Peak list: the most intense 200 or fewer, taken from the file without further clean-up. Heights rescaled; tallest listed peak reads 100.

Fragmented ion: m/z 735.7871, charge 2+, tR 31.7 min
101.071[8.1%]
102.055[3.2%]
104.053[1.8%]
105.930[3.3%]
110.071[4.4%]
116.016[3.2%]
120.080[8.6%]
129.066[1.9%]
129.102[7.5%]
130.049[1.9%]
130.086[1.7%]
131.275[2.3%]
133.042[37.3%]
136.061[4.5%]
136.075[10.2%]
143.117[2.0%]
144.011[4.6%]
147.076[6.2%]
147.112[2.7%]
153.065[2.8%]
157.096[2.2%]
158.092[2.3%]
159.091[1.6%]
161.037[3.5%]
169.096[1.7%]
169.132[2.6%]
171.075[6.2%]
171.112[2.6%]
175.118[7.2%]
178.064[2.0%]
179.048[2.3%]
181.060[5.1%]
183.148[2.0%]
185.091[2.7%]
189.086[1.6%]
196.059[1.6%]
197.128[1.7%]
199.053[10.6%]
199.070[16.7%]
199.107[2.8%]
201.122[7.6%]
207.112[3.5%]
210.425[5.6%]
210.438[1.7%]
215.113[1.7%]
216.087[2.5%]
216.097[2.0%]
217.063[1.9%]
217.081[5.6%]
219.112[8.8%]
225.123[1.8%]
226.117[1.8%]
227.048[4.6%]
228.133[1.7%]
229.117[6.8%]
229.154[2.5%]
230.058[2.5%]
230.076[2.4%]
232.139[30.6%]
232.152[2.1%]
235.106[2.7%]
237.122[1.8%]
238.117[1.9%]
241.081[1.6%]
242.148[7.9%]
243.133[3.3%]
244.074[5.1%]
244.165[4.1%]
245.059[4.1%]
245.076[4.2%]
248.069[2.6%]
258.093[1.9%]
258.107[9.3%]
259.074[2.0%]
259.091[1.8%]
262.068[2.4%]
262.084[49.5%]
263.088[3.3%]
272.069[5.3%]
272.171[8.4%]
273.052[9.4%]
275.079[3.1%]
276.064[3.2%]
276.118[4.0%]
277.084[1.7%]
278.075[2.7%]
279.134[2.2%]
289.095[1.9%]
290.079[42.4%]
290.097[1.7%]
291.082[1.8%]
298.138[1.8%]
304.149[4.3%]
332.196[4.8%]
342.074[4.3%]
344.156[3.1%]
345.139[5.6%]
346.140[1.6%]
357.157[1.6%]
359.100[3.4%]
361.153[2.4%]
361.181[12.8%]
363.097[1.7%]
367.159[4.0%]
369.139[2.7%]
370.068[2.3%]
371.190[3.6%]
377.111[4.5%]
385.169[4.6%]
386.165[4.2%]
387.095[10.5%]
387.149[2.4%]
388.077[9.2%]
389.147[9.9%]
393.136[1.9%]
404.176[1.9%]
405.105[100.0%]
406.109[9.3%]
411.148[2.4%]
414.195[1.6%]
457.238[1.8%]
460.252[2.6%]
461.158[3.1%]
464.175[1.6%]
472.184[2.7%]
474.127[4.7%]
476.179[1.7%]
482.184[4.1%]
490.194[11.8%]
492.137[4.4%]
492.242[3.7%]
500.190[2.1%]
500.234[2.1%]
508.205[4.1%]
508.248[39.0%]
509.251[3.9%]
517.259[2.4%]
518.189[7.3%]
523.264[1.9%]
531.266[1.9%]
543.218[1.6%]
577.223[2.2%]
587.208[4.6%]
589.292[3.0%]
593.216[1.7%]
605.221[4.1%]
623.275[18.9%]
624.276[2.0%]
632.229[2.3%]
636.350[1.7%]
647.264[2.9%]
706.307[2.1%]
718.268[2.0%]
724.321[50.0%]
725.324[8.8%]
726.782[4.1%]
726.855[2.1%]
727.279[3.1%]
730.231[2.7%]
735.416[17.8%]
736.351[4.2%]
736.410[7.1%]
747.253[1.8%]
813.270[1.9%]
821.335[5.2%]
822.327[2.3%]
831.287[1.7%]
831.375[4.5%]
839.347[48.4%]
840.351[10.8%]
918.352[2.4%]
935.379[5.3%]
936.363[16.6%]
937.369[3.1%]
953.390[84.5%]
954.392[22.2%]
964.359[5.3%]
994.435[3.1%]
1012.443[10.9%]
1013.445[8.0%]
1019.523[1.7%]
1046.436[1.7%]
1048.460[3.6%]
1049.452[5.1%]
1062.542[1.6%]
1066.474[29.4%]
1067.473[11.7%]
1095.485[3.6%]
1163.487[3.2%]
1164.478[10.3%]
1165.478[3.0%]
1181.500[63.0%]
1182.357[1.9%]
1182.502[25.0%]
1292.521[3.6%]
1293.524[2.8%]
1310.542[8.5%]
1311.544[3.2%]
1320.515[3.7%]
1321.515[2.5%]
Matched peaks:
- y1 +R, 175.118
- y2 +G, 232.139
- y3 +E, 361.181
- y4 +F, 508.248
- y5 +D, 623.275
- y6 +T, 724.321
- y7 +D, 839.347
- y8 +N, 953.390
- y9 +L, 1066.474
- y10 +D, 1181.500
- y11 +E, 1310.542
- b2 +C(+57.02)E, 290.079
- b3 +D, 405.105
- b4 +L, 518.189
- b5 +N, 632.229
- b6 +D, 747.253
- y1-NH3, 158.092
- y2-NH3, 215.113
- y3-NH3, 344.156
- y6-H2O, 706.307
- y7-H2O, 821.335
- y7-NH3, 822.327
- y8-H2O, 935.379
- y8-NH3, 936.363
- y9-H2O, 1048.460
- y9-NH3, 1049.452
- y10-H2O, 1163.487
- y10-NH3, 1164.478
- y11-H2O, 1292.521
- y11-NH3++, 647.264
- b2-H2O, 272.069
- b3-H2O, 387.095
- b6-NH3, 730.231
- a1, 133.042
- a2, 262.084
- a3, 377.111
- a4, 490.194
- precursor-H2O++, 726.782
- int. DT-CO, 189.086
- int. DT-H2O, 199.070
- int. DL-CO, 201.122
- int. DT, 217.081
- int. LN, 228.133
- int. DL, 229.117
- int. ND, 230.076
- int. ED, 245.076
- immonium E, 102.055
- immonium F, 120.080
- a2 isotope, 263.088
- b2 isotope, 291.082
- b3 isotope, 406.109
- y4 isotope, 509.251
- y5 isotope, 624.276
- y6 isotope, 725.324
- precursor-H2O++ isotope, 727.279
- y7 isotope, 840.351
- y8-NH3 isotope, 937.369
- y8 isotope, 954.392
- y9 isotope, 1067.473
- y10-NH3 isotope, 1165.478
- y10 isotope, 1182.502
- y11-H2O isotope, 1293.524
- y11 isotope, 1311.544
Candidate sequences:
#1 C(+57.02)EDLNDTDFEGR (confidence 99%)
Modifications: carbamidomethylation on C1 | Monoisotopic mass: 1469.5729 Da | Matched intensity: 65% | Backbone bonds with an ion: 11 of 11 | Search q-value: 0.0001 | Precursor neutral mass: 1469.560 Da | Termini: one end was not made by the enzyme

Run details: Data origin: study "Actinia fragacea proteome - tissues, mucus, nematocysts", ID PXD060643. Taxon: Actinia fragacea. Sample conditions: extract: SDT buffer protein extract, trypsin digest. Protease used: trypsin. Instrument: Q Exactive HF; fragmentation: HCD.